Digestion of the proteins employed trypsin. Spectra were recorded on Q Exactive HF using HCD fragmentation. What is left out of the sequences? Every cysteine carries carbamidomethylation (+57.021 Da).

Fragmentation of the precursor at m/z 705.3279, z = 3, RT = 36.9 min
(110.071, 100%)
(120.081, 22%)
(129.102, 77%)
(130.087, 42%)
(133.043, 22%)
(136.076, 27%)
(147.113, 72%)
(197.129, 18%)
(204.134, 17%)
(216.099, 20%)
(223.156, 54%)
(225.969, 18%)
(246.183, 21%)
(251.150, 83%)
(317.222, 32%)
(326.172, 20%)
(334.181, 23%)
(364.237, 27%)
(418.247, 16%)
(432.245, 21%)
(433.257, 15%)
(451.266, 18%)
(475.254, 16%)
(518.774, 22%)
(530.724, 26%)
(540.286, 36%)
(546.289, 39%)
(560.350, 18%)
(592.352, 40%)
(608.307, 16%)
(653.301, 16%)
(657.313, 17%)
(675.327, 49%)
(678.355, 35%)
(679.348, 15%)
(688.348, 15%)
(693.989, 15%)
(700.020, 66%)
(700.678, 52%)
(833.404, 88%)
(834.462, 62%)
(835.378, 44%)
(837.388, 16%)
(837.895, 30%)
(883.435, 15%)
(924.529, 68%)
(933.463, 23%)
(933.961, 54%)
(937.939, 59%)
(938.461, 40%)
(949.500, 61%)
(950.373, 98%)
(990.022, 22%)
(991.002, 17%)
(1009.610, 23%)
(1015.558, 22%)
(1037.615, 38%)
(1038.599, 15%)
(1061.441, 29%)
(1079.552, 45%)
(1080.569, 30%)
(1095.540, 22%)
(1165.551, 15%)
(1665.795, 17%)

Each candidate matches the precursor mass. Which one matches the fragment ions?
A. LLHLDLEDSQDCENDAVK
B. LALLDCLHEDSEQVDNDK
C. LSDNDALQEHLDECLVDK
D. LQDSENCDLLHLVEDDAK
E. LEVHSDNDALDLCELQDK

A fits best. Compare the matched b and y ions: 13 for A, 1 for B, 1 for C, 1 for D and 1 for E.

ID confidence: 99%
Peak identities: 110.07 immonium H | 129.10 y1-H2O | 130.09 y1-NH3 | 133.04 immonium C(cam) | 147.11 y1 | 246.18 y2 | 317.22 y3 | 364.24 b3 | 432.25 y4 | 475.25 b8^2+ | 518.77 b9^2+ | 530.72 y9-H2O^2+ | 546.29 y5 | 592.35 b5 | 657.31 y6-H2O | 675.33 y6 | 834.46 b7 | 949.50 b8 | 950.37 y8 | 1061.44 y9-NH3